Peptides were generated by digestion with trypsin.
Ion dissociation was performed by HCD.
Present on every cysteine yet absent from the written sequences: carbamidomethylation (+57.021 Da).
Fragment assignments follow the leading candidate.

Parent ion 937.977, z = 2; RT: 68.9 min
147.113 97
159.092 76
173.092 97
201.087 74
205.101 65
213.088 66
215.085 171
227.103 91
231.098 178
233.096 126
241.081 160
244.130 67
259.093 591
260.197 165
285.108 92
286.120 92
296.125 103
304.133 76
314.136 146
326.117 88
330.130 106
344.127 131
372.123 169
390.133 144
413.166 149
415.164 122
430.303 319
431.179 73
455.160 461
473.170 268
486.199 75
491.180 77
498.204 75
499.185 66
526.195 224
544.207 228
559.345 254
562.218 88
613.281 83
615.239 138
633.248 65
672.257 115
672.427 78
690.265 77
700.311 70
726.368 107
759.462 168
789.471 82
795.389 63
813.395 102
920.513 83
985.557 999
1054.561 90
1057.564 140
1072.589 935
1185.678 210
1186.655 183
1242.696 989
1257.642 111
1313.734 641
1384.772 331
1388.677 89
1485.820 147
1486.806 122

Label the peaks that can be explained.
y9 985.557, y12 1242.696, y10 1072.589, y13 1313.734, b2 259.093, y14 1384.772, y4 430.303, b4-H2O 473.170, y5 559.345, b5-H2O 544.207, y11 1185.678, a2 231.098, int(MT-H2O) 215.085, b3-H2O 372.123, y7 759.462, y2 260.197, b2-H2O 241.081, y15 1485.820, int(SPE) 314.136, b3 390.133, b6-H2O 615.239, int(MT) 233.096, int(SPE-H2O) 296.125, int(TA) 173.092, y1 147.113, int(MTA-H2O) 286.120, int(PE) 227.103, b5 562.218, int(PESIEG) 613.281, y6 672.427, b4 491.180, int(MTA) 304.133, int(TAA) 244.130, int(MT-CO) 205.101

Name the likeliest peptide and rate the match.
EEMTAAGLSPESIEGILK
Confidence in the match: firm, 99%

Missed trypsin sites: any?
No missed sites.